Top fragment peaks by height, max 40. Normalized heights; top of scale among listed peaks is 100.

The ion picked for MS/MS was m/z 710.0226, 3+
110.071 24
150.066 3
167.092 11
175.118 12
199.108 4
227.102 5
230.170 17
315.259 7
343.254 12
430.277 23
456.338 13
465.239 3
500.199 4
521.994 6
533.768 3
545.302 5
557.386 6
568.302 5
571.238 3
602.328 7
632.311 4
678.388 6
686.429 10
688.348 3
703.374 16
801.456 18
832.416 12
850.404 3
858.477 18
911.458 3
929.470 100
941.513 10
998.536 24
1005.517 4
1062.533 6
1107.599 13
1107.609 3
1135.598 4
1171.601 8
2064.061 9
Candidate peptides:
#1 [TMT6plex]-ILTEDGM[Oxidation]GHPETGDAIAR: 99%
Theoretical neutral mass: 2127.0469 Da | Precursor mass error: -0.4 ppm | Share of listed intensity explained: 84% | Bond coverage: 15 of 17 | Source protein: Farnesyl pyrophosphate synthase (FDPS, A0A8C0PL88) | Taxon: Canis lupus
Assignments: y1 (175.118); y4 (430.277); y5 (545.302); y6 (602.328); y7 (703.374); y8 (832.416); y9 (929.470); y9^2 (465.239); y10^2 (533.768); b1 (343.254); b2 (456.338); b3 (557.386); b4 (686.429); b5 (801.456); b6 (858.477); b7 (1005.517); b8 (1062.533); y9-H2O (911.458); b7-CH4SO (941.513); b8-CH4SO (998.536); b9-CH4SO (1135.598); a1 (315.259); internal-PE-CO (199.108); internal-PE (227.102); internal-PETGD (500.199); internal-PETGDA (571.238); Imm-H (110.071); cleaved tag (230.170)

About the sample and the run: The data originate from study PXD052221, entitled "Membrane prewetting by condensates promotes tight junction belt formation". The biological material was derived from Canis lupus familiaris. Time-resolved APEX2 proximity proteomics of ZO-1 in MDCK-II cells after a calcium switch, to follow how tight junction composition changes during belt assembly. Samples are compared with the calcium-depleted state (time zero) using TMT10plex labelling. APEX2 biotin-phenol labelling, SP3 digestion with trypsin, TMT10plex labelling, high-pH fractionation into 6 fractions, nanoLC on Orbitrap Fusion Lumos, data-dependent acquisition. Sample details: strain: MDCK-II. The proteins underwent trypsin digestion. The instrument in this experiment was Orbitrap Fusion Lumos.